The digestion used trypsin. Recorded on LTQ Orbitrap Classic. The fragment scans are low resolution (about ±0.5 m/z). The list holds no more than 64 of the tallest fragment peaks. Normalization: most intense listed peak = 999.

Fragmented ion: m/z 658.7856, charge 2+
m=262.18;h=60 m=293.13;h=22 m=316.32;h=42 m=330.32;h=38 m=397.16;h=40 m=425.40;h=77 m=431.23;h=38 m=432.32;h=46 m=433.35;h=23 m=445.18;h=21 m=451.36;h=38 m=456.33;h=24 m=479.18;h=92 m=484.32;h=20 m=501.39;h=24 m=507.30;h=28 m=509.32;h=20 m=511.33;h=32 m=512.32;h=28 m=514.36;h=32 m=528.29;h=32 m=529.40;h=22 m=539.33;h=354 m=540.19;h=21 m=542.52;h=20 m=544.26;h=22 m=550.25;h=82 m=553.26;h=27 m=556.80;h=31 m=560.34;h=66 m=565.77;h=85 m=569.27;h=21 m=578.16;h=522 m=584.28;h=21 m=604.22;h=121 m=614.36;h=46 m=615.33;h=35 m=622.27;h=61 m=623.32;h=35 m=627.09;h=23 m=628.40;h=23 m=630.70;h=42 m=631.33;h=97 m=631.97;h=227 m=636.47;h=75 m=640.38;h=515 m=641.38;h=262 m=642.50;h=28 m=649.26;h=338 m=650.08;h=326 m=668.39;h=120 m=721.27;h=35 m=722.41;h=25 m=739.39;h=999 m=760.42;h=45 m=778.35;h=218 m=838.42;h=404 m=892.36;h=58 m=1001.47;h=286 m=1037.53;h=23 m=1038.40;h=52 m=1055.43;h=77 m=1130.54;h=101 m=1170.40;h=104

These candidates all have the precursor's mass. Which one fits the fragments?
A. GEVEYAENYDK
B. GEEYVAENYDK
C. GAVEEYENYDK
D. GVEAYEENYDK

Option B, GEEYVAENYDK.

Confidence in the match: 99%
Peak assignments:
* 262.18 = y2
* 539.33 = y4
* 668.39 = y5
* 739.39 = y6
* 838.42 = y7
* 1001.47 = y8
* 501.39 = y8++
* 1130.54 = y9
* 565.77 = y9++
* 479.18 = b4
* 578.16 = b5
* 649.26 = b6
* 778.35 = b7
* 892.36 = b8
* 1055.43 = b9
* 1170.40 = b10
* 721.27 = y6-H2O
* 560.34 = b5-H2O
* 631.33 = b6-H2O
* 760.42 = b7-H2O
* 1037.53 = b9-H2O
* 1038.40 = b9-NH3
* 550.25 = a5
* 540.19 = y4 isotope